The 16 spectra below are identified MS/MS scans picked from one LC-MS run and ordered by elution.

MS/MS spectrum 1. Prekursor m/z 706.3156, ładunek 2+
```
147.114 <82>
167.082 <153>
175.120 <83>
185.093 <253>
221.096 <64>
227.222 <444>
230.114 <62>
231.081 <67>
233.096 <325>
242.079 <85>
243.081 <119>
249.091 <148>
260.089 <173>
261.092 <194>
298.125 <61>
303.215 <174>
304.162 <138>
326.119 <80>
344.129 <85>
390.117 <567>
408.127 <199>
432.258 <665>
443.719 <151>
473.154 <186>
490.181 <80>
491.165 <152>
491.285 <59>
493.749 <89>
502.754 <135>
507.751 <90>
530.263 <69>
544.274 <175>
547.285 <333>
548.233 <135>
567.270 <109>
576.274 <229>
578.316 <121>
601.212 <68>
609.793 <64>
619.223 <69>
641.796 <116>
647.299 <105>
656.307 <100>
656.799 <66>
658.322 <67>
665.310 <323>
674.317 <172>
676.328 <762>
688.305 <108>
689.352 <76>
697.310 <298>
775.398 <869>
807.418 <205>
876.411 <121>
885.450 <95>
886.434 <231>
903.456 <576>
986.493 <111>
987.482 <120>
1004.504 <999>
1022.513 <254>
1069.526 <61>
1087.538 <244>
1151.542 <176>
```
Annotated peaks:
y1	147.114
y2	303.215
y3	432.258
y4	547.285
y5	676.328
y6	775.398
y7	903.456
y8	1004.504
y8^2+	502.754
y9	1151.542
y9^2+	576.274
y10^2+	641.796
b2	261.092
b3	408.127
y4-17	530.263
y5-18	658.322
y7-18	885.450
y7-17	886.434
y7-17^2+	443.719
y8-18	986.493
y8-17	987.482
y8-18^2+	493.749
y9-64	1087.538
y9-64^2+	544.274
y9-18^2+	567.270
y10-64^2+	609.793
b2-18	243.081
b3-64	344.129
b3-18	390.117
b4-18	491.165
b5-18	619.223
a2	233.096
parent-64^2+	674.317
parent-18^2+	697.310
M(+15.99)T-28 internal	221.096
TQ internal	230.114
M(+15.99)T-18 internal	231.081
M(+15.99)T internal	249.091
Peptide candidates: {"EMM(+15.99)TQVEDERK": "very high"}
Explained intensity: 72% | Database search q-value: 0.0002

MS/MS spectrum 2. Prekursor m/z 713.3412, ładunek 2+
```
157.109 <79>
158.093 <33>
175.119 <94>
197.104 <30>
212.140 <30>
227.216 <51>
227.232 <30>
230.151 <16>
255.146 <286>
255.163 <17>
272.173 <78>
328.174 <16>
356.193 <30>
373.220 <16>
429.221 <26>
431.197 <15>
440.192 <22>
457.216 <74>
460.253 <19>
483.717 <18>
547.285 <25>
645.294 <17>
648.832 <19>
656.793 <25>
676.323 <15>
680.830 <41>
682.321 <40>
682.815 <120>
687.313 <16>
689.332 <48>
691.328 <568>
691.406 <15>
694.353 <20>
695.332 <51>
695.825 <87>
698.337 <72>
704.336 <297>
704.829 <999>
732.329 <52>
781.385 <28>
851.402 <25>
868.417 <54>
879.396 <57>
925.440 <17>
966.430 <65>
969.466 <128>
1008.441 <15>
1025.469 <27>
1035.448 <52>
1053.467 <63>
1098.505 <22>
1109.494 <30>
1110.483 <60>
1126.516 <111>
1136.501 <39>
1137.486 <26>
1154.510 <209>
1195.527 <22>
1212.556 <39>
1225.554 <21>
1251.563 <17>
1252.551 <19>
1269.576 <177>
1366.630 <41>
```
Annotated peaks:
y1	175.119
y2	272.173
y3	373.220
y4	460.253
y5	547.285
y6	694.353
y7	781.385
y8	868.417
y9	969.466
y10	1098.505
y11	1212.556
y12	1269.576
b3	328.174
b4	457.216
b6	645.294
b7	732.329
b8	879.396
b9	966.430
b9^2+	483.717
b10	1053.467
b11	1154.510
b12	1251.563
y1-18	157.109
y1-17	158.093
y2-17	255.146
y3-17	356.193
y11-17	1195.527
y12-17	1252.551
b2-17	197.104
b4-17	440.192
b8-18^2+	431.197
b10-18	1035.448
b11-18	1136.501
b11-17	1137.486
a4	429.221
a8	851.402
a10	1025.469
a11	1126.516
parent-18^2+	704.336
parent-17^2+	704.829
Peptide candidates: {"RGNETSSFSSTPR": "very high"}
Explained intensity: 70% | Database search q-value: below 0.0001

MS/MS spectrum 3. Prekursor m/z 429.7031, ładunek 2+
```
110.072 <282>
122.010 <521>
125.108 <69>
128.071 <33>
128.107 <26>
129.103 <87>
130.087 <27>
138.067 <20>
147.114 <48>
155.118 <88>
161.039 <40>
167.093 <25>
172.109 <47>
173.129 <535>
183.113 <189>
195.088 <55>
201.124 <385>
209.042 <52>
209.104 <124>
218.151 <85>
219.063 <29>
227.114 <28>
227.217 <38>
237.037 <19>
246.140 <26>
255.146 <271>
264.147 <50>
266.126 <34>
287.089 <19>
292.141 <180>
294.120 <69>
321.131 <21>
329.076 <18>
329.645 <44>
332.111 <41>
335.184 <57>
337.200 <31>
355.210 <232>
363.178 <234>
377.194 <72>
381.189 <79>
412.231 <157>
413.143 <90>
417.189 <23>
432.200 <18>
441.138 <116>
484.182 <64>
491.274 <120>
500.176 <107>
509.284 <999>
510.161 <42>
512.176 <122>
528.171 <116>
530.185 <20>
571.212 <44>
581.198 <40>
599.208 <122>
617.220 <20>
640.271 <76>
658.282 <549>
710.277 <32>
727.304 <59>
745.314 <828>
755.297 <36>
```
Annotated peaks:
y1	147.114
y2	218.151
y3	355.210
y4	412.231
y5	509.284
y5^2+	255.146
y6	658.282
y6^2+	329.645
y7	745.314
b2	201.124
b6^2+	321.131
y1-18	129.103
y1-17	130.087
y3-18	337.200
y7-18	727.304
b2-18	183.113
b3-18	332.111
a2	173.129
GH-28 internal	167.093
GH internal	195.088
SC[+45.9877]-28 internal	209.042
HA internal	209.104
SC[+45.9877] internal	237.037
GHA internal	266.126
PGH internal	292.141
PGHA internal	363.178
C[+45.9877]PGH internal	441.138
H immonium	110.072
Peptide candidates: {"LSC[+45.9877]PGHAK": "high"}

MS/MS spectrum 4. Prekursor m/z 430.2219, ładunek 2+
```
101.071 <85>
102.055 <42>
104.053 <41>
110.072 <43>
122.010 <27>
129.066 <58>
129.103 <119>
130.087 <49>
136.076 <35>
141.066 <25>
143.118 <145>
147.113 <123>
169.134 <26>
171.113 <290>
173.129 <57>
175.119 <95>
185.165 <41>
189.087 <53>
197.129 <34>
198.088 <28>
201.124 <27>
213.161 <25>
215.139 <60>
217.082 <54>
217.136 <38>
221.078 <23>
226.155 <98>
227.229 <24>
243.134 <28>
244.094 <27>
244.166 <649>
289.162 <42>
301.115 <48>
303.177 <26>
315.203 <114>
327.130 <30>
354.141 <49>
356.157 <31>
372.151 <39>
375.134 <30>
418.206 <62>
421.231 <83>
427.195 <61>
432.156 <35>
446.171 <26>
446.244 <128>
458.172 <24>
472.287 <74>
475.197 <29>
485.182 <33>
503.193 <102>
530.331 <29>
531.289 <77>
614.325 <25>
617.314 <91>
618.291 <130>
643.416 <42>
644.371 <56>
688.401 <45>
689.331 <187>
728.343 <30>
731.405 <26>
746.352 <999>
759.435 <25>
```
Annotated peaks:
y1	147.113
y2	244.166
y3	315.203
y4	446.244
y6	618.291
y7	689.331
y8	746.352
b2	171.113
y1-18	129.103
y1-17	130.087
y2-18	226.155
y8-18	728.343
a2	143.118
GA-28 internal	101.071
GA internal	129.066
AGD internal	244.094
GAGD internal	301.115
AGDM internal	375.134
M immonium	104.053
Peptide candidates: {"IGAGDMAPK": "very high"}
Explained intensity: 63% | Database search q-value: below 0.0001

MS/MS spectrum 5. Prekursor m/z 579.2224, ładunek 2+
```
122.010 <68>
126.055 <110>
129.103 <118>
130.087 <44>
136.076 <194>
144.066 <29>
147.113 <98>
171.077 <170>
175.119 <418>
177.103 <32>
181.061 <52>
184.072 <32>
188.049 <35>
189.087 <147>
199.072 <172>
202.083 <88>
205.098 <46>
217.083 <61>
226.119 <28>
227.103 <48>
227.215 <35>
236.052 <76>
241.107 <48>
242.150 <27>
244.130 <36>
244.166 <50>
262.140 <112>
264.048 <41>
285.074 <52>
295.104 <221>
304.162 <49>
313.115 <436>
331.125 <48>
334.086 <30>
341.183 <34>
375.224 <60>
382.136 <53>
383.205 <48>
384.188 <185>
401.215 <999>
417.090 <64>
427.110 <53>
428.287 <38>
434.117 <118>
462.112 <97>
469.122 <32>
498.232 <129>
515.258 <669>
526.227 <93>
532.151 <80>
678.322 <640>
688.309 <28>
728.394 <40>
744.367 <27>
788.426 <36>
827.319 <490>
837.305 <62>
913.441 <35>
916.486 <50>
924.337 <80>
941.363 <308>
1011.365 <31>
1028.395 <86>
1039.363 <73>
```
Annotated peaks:
y1	175.119
y2	304.162
y3	401.215
y4	515.258
y5	678.322
y6	827.319
y7	941.363
y8	1028.395
b2	217.083
b3	331.125
y3-18	383.205
y3-17	384.188
y4-17	498.232
y7-17	924.337
y8-17	1011.365
b2-18	199.072
b3-18	313.115
b4-18	462.112
a2	189.087
SN-18 internal	184.072
SN internal	202.083
PE internal	227.103
NC[+45.9877]-28 internal	236.052
NC[+45.9877] internal	264.048
NC[+45.9877]Y internal	427.110
Y immonium	136.076
Peptide candidates: {"ESNC[+45.9877]YNPER": "high"}

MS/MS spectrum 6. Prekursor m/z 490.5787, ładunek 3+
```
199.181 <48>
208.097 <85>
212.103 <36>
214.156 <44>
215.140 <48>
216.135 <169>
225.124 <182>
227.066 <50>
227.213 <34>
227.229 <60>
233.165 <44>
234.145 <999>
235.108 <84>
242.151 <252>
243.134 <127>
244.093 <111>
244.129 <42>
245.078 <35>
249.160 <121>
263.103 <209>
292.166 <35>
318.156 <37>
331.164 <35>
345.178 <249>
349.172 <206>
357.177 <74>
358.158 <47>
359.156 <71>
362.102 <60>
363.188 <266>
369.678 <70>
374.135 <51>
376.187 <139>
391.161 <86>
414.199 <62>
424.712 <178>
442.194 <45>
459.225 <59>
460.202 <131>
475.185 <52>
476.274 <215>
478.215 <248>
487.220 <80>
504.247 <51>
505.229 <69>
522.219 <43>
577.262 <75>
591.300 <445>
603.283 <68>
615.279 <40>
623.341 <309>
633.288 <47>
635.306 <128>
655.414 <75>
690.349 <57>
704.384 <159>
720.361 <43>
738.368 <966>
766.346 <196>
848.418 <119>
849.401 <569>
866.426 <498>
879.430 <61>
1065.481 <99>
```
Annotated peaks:
y2	234.145
y3	349.172
y4	478.215
y5	591.300
y6	704.384
y9	1065.481
b5	635.306
b5^2+	318.156
b6	766.346
b7	879.430
y2-18	216.135
y3-18	331.164
y4-18	460.202
a2	249.160
KDD internal	359.156
DDM internal	362.102
DDML internal	475.185
YKDD internal	522.219
Peptide candidates: {"LYKDDMLLEDSK": "very high"}
Explained intensity: 35% | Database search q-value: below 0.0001

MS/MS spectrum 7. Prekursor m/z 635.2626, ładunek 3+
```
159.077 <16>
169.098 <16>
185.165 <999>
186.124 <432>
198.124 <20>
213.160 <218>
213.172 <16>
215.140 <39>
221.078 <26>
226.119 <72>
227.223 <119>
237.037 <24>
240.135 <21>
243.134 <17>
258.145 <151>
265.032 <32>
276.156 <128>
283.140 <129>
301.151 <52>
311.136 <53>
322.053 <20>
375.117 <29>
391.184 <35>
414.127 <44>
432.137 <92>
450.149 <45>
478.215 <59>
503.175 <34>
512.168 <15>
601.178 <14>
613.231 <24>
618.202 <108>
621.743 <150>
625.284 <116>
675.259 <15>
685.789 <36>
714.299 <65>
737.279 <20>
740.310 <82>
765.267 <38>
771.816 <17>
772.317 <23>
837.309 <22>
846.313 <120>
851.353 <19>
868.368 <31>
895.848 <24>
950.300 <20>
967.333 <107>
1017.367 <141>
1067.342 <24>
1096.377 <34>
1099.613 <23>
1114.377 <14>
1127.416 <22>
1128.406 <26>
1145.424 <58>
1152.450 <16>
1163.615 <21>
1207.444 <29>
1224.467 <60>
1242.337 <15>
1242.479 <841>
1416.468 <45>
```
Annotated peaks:
y2	276.156
y3	391.184
y4	478.215
y5	625.284
y6	740.310
y7	868.368
y8	1017.367
y9	1145.424
y10	1242.479
y10^2+	621.743
y11^2+	685.789
y12^2+	714.299
y13^2+	771.816
y14^2+	846.313
y15^2+	895.848
b2	213.160
y2-18	258.145
y9-18	1127.416
y9-17	1128.406
y10-18	1224.467
y10-17^2+	613.231
y14-18^2+	837.309
a2	185.165
GK internal	186.124
PQ-28 internal	198.124
PQ internal	226.119
C[+45.9877]D-28 internal	237.037
C[+45.9877]D internal	265.032
DGK internal	301.151
C[+45.9877]DG internal	322.053
PQC[+45.9877] internal	375.117
C[+45.9877]DGK internal	450.149
PQC[+45.9877]Q internal	503.175
PQC[+45.9877]QD internal	618.202
PQC[+45.9877]QDF internal	765.267
y13^2+ M+1	772.317
Peptide candidates: {"LVC[+45.9877]DGKPQC[+45.9877]QDFSDEK": "high"}

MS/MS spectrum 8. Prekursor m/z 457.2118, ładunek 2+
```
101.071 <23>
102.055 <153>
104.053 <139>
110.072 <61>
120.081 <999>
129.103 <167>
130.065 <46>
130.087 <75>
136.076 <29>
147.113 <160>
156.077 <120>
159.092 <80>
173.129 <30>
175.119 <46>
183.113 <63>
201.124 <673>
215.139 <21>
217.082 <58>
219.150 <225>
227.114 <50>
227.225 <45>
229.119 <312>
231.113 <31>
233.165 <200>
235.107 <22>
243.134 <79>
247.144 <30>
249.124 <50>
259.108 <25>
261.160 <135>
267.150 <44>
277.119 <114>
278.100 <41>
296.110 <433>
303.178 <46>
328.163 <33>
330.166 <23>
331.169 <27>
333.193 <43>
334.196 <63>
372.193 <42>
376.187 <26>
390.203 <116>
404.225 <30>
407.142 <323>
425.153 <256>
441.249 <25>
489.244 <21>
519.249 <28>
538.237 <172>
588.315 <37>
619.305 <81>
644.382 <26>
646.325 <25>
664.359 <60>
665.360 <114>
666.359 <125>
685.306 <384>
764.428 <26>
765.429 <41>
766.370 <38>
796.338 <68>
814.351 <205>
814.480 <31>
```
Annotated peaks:
y1	147.113
y2	296.110
y3	425.153
y4	538.237
y5	685.306
y6	814.351
b2	229.119
b3	376.187
y1-18	129.103
y1-17	130.087
y2-18	278.100
y3-18	407.142
y6-18	796.338
a2	201.124
IE-28 internal	215.139
FI-28 internal	233.165
IE internal	243.134
EF-28 internal	249.124
EF-18 internal	259.108
FI internal	261.160
EF internal	277.119
EFI-18 internal	372.193
EFI internal	390.203
EFIE internal	519.249
E immonium	102.055
F immonium	120.081
Peptide candidates: {"VEFIEC[+45.9877]K": "high"}

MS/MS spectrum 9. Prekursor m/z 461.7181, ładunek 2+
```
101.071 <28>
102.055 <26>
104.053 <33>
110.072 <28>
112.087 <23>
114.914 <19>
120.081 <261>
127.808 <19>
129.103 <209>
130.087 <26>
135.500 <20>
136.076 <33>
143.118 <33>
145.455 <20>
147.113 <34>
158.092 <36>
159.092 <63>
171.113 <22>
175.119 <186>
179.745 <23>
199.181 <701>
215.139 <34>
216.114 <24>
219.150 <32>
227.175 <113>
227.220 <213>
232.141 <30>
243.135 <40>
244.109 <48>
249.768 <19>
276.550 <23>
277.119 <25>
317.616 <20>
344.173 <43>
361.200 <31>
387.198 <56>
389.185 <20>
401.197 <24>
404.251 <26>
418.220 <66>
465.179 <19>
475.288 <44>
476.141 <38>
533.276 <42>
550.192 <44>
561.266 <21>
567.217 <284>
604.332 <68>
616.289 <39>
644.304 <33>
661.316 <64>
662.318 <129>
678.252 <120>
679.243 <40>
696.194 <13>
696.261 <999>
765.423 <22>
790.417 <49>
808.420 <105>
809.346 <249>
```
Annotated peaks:
y1	175.119
y2	361.200
y3	418.220
y4	567.217
y5	696.261
y6	809.346
b2	227.175
y1-17	158.092
y2-17	344.173
y3-17	401.197
y4-17	550.192
y5-18	678.252
a2	199.181
IE-28 internal	215.139
GW-28 internal	216.114
IE internal	243.135
GW internal	244.109
E immonium	102.055
R-17 immonium	112.087
W immonium	159.092
Peptide candidates: {"LIEC[+45.9877]GWR": "high"}

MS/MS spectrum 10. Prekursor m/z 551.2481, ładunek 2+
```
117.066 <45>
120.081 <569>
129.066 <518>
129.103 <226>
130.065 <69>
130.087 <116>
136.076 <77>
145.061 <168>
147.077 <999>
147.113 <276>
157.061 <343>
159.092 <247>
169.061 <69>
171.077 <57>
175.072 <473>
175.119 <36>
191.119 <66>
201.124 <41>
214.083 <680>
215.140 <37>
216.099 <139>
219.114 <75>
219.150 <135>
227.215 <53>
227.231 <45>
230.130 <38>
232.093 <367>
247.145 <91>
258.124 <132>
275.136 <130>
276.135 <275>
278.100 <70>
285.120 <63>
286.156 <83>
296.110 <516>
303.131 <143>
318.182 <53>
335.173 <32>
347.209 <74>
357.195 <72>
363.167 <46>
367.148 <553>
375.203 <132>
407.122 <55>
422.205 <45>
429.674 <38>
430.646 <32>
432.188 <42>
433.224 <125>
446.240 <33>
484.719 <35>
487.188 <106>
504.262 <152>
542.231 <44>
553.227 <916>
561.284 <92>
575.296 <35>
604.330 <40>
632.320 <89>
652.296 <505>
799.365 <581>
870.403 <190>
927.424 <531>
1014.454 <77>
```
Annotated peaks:
y1	147.113
y2	296.110
y3	367.148
y4	553.227
y5	652.296
y6	799.365
y7	870.403
y8	927.424
y9	1014.454
b2	175.072
b3	232.093
b4	303.131
y1-18	129.103
y1-17	130.087
y2-18	278.100
b2-18	157.061
b3-18	214.083
b4-18	285.120
b5-18	432.188
a2	147.077
a4	275.136
SG-28 internal	117.066
GA internal	129.066
SG internal	145.061
AF-28 internal	191.119
SGA internal	216.099
AF internal	219.114
FV-28 internal	219.150
WA-28 internal	230.130
FV internal	247.145
WA internal	258.124
GAF internal	276.135
VW internal	286.156
AFV internal	318.182
VWA internal	357.195
SGAF internal	363.167
GAFV internal	375.203
WAC[+45.9877] internal	407.122
FVW internal	433.224
AFVW internal	504.262
F immonium	120.081
W immonium	159.092
Peptide candidates: {"SSGAFVWAC[+45.9877]K": "high"}

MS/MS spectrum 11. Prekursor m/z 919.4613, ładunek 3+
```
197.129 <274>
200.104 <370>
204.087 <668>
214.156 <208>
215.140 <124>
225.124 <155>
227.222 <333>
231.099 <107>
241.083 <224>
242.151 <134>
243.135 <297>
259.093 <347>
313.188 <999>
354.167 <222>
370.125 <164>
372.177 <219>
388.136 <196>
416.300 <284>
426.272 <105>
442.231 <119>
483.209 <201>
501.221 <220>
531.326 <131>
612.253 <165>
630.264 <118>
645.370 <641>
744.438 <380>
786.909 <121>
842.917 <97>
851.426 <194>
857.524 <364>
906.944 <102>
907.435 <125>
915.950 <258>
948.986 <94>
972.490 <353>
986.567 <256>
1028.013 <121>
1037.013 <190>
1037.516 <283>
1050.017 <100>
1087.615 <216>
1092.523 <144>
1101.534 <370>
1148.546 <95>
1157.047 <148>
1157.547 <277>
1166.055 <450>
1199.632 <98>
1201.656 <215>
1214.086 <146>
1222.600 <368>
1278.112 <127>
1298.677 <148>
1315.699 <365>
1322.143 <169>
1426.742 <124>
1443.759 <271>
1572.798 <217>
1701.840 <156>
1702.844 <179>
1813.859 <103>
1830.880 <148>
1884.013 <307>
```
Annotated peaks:
y3	416.300
y4	531.326
y5	645.370
y6	744.438
y7	857.524
y8	986.567
y9	1087.615
y10	1201.656
y11	1315.699
y12	1443.759
y13	1572.798
y13^2+	786.909
y14	1701.840
y14^2+	851.426
y15	1830.880
y15^2+	915.950
y16^2+	972.490
y17^2+	1037.013
y18^2+	1101.534
y19^2+	1166.055
y20^2+	1222.600
y22^2+	1322.143
b3	313.188
b4	426.272
y11-17	1298.677
y12-17	1426.742
y14-17^2+	842.917
y15-17	1813.859
y15-18^2+	906.944
y15-17^2+	907.435
y17-18^2+	1028.013
y18-18^2+	1092.523
y19-18^2+	1157.047
y19-17^2+	1157.547
y20-17^2+	1214.086
y21-17^2+	1278.112
b9-18	1037.516
AQ internal	200.104
QL-28 internal	214.156
LE-28 internal	215.140
LE-18 internal	225.124
TE internal	231.099
EE-18 internal	241.083
QL internal	242.151
LE internal	243.135
EE internal	259.093
LEE-18 internal	354.167
EEE-18 internal	370.125
LEE internal	372.177
EEE internal	388.136
AQLE internal	442.231
LEEE internal	501.221
y14 M+1	1702.844
Peptide candidates: {"IAQLEEELEEEQNNTELVNDRLK": "very high"}
Explained intensity: 84% | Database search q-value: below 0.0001

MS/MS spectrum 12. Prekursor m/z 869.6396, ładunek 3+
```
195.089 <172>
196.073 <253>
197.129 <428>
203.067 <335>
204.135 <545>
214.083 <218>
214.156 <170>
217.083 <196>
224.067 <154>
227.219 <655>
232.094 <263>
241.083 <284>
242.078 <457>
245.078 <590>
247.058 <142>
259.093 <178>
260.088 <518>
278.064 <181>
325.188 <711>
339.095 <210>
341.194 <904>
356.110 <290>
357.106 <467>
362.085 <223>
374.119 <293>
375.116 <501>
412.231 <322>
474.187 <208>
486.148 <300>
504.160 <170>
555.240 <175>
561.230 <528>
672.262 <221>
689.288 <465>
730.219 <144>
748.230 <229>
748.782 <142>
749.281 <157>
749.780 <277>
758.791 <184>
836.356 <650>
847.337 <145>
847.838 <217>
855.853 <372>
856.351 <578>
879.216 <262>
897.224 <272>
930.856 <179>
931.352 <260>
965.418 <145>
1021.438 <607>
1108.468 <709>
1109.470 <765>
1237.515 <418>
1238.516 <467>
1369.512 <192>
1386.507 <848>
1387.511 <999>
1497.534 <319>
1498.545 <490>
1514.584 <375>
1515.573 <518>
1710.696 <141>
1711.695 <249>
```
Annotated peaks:
y2	204.135
y3	341.194
y4	412.231
y5	561.230
y6	689.288
y7	836.356
y9	1021.438
y10	1108.468
y11	1237.515
y12	1386.507
y13	1514.584
y15	1710.696
y15^2+	855.853
b3	260.088
b4	375.116
b5	504.160
b7	748.230
b8	897.224
y6-17	672.262
y13-17	1497.534
y13-18^2+	748.782
y13-17^2+	749.281
y15-17^2+	847.337
b3-18	242.078
b4-18	357.106
b5-18	486.148
b7-18	730.219
b8-18	879.216
a3	232.094
HG internal	195.089
PV internal	197.129
SD internal	203.067
ES internal	217.083
EE-18 internal	241.083
DE internal	245.078
C[+45.9877]P internal	247.058
EE internal	259.093
QC[+45.9877] internal	278.064
PVQ internal	325.188
DEE-18 internal	356.110
DC[+45.9877]P internal	362.085
DEE internal	374.119
C[+45.9877]PVQ internal	474.187
y13-17^2+ M+1	749.780
y15-17^2+ M+1	847.838
y15^2+ M+1	856.351
y10 M+1	1109.470
y11 M+1	1238.516
y12 M+1	1387.511
y13-17 M+1	1498.545
y15 M+1	1711.695
Peptide candidates: {"DGSDEEDC[+45.9877]PVQC[+45.9877]ESGQFQC[+45.9877]AHGK": "high"}

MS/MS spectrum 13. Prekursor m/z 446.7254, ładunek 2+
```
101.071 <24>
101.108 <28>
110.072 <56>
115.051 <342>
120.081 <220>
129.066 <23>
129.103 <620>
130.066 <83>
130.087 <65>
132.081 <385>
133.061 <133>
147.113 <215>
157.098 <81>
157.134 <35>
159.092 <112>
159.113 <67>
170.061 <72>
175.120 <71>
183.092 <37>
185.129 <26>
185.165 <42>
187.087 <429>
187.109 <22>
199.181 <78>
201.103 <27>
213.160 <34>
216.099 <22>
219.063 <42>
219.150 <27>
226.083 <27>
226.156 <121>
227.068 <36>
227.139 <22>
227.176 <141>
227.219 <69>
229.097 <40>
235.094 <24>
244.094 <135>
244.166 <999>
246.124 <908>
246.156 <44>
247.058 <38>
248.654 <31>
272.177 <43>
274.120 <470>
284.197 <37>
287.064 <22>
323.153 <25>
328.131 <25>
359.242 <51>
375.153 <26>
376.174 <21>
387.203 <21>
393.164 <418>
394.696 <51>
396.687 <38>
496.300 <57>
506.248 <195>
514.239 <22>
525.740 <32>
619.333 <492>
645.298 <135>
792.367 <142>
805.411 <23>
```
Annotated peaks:
y1	147.113
y2	244.166
y3	393.164
y4	506.248
y5	619.333
y6	805.411
b2	274.120
b3	387.203
y1-18	129.103
y1-17	130.087
y2-18	226.156
y2-17	227.139
y3-18	375.153
y6-17^2+	394.696
a2	246.124
LL-28 internal	199.181
C[+45.9877]P-28 internal	219.063
LL internal	227.176
C[+45.9877]P internal	247.058
LLC[+45.9877] internal	376.174
K immonium	101.108
W immonium	159.092
Peptide candidates: {"SWLLC[+45.9877]PK": "high"}

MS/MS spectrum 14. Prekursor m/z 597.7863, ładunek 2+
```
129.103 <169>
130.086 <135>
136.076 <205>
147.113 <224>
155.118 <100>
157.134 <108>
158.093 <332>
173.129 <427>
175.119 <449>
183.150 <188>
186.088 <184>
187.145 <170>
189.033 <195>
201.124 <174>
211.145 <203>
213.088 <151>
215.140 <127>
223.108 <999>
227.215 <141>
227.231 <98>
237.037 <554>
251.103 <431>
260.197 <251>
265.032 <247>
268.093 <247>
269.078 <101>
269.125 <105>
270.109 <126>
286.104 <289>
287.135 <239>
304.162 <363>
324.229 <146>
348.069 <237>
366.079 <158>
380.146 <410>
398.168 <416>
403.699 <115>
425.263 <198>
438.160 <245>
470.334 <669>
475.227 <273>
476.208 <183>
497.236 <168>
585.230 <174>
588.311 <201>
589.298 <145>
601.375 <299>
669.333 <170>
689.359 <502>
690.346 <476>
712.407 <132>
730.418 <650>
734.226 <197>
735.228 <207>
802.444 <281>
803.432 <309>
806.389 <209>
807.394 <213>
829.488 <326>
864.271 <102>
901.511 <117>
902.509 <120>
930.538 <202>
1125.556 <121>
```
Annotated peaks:
y1	147.113
y2	260.197
y4	470.334
y5	601.375
y6	730.418
y7	829.488
y8	930.538
b2	265.032
b3	366.079
y1-18	129.103
y1-17	130.086
y6-18	712.407
b3-18	348.069
a2	237.037
PIL internal	324.229
Peptide candidates: {"DC[+45.9877]TVEMPILK": "high"}

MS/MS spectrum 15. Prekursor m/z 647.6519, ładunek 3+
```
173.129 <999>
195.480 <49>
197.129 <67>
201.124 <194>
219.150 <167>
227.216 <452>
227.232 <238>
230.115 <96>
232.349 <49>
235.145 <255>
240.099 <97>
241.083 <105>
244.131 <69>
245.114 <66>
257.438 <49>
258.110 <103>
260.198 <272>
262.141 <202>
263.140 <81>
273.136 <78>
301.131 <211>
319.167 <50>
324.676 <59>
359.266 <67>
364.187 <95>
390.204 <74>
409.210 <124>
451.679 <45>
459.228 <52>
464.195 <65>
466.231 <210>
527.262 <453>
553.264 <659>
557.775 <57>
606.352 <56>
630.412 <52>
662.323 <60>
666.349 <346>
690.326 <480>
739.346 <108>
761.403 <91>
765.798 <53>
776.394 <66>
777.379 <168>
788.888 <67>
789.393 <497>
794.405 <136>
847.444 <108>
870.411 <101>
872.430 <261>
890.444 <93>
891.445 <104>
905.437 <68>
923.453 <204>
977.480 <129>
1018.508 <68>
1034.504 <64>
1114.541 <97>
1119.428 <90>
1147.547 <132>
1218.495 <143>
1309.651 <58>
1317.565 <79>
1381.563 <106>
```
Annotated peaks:
y2	262.141
y3	409.210
y4	466.231
y5	553.264
y6	666.349
y7	794.405
y8	923.453
b3	390.204
b4	527.262
b5	690.326
b6	789.393
b7	890.444
b8	1018.508
b9	1147.547
y2-18	244.131
y2-17	245.114
y6-18^2+	324.676
y7-18	776.394
y7-17	777.379
y8-18	905.437
b7-18	872.430
a6	761.403
VT-28 internal	173.129
VT internal	201.124
TQ internal	230.115
YV-28 internal	235.145
QE-18 internal	240.099
QE internal	258.110
YV internal	263.140
YH-28 internal	273.136
YH internal	301.131
YVT internal	364.187
YHY internal	464.195
b7 M+1	891.445
Peptide candidates: {"(+42.01)-ALYHYVTQEQLSGFDK": "very high"}
Explained intensity: 69% | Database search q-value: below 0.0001

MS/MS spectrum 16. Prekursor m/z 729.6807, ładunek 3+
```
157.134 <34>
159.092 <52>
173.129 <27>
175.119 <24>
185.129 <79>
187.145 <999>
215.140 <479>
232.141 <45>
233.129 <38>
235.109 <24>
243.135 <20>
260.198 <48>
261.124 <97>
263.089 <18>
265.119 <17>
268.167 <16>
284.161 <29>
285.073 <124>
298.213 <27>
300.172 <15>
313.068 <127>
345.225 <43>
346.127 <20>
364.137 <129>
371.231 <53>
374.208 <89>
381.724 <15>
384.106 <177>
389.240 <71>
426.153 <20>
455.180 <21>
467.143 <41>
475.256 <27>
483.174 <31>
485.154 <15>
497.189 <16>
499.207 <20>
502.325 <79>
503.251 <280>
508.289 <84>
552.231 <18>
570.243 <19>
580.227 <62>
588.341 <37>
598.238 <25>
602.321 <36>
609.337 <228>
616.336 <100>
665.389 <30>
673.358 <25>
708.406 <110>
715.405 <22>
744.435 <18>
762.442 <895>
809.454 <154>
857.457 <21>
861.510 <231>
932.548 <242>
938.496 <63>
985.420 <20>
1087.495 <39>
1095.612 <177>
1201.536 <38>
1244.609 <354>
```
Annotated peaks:
y1	175.119
y2	232.141
y3	345.225
y4	508.289
y5	609.337
y6	708.406
y7	809.454
y8	938.496
y9	1087.495
y10	1201.536
b2	185.129
b3	298.213
b8	857.457
a2	157.134
W immonium	159.092
Peptide candidates: {"IALWTSNAENC[+45.9877]ETVTYIGR": "high"}

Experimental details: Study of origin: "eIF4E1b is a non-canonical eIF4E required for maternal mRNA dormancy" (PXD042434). Species of origin: Danio rerio. The study asks how the germline-specific cap-binding protein eIF4E1b stores and represses maternal mRNAs in zebrafish. Interaction partners were identified by anti-GFP immunoprecipitation with mass spectrometry from oocytes and embryos expressing GFP-tagged eIF4E1b or eIF4E1c, with wild-type lysates as bead controls. TMT proteomics of embryo stages and proteomics of mutant gonads were also performed. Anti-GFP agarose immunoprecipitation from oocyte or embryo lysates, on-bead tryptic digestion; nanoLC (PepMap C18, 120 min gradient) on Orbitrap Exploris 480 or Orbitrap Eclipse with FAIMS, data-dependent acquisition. Proteins were subjected to digestion with trypsin. MS/MS fragmentation: HCD.